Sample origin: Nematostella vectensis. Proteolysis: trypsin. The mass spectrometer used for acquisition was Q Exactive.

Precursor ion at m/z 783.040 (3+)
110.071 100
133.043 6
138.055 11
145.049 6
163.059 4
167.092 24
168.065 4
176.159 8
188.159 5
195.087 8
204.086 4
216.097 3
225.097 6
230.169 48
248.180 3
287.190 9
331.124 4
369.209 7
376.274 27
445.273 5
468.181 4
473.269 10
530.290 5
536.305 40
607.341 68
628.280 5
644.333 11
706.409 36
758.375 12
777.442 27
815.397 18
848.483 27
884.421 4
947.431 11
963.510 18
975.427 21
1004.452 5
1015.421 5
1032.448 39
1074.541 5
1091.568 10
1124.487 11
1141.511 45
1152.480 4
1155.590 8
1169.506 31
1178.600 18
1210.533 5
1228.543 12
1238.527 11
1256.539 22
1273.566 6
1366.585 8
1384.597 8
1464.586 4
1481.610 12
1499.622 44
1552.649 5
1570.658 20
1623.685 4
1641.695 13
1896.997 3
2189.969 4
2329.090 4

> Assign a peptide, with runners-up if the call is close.
[TMT6plex]-GWGNNGC[Carbamidomethyl]GHSQDAAVAC[Carbamidomethyl]K[TMT6plex]
Posterior probability: 99%
Other possibilities: none

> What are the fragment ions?
376.27 y1+; 536.31 y2+; 607.34 y3+; 706.41 y4+; 777.44 y5+; 848.48 y6+; 963.51 y7+; 1091.57 y8+; 1178.60 y9+; 287.19 b1+; 473.27 b2+; 530.29 b3+; 644.33 b4+; 758.38 b5+; 815.40 b6+; 975.43 b7+; 1032.45 b8+; 1169.51 b9+; 1256.54 b10+; 1384.60 b11+; 1499.62 b12+; 1570.66 b13+; 1641.70 b14+; 1074.54 y8-NH3+; 1015.42 b8-NH3+; 1152.48 b9-NH3+; 1238.53 b10-H2O+; 1366.59 b11-H2O+; 1481.61 b12-H2O+; 1552.65 b13-H2O+; 1623.69 b14-H2O+; 445.27 a2+; 947.43 a7+; 1004.45 a8+; 1141.51 a9+; 1228.54 a10+; 167.09 GH-CO internal; 195.09 GH internal; 216.10 SQ internal; 225.10 HS internal; 331.12 SQD internal; 468.18 HSQD internal; 110.07 immonium H; 133.04 immonium C(cam); 230.17 tag ion

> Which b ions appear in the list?
b1, b2, b3, b4, b5, b6, b7, b8, b9, b10, b11, b12, b13 and b14.

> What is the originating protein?
SRCR domain-containing protein (NEMVEDRAFT_v1g94840, A7RVH2), residues 86 to 103.

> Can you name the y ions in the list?
y1, y2, y3, y4, y5, y6, y7, y8 and y9.

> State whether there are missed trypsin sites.
Missed sites: 0.